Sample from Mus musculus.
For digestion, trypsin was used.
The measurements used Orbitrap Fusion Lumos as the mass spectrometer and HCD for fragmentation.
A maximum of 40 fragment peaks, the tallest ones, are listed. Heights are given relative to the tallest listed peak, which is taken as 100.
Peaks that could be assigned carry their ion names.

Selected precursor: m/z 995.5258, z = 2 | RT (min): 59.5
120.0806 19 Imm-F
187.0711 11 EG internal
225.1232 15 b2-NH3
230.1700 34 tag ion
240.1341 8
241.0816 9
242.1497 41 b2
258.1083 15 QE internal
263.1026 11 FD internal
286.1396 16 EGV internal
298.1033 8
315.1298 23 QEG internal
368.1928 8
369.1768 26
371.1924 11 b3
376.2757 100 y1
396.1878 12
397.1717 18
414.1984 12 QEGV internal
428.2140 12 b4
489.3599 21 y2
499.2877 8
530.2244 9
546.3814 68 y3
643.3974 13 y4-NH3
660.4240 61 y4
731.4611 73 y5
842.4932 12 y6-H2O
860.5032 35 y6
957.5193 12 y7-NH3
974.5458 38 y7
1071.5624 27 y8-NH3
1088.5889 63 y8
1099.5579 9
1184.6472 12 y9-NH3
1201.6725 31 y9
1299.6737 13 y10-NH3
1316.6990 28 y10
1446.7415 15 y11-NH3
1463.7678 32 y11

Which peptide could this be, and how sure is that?
IQEGVFDINNEANGIK[TMT6plex] 99%

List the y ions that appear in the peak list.
y1, y2, y3, y4, y5, y6, y7, y8, y9, y10 and y11.

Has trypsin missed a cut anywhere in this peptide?
The peptide contains none.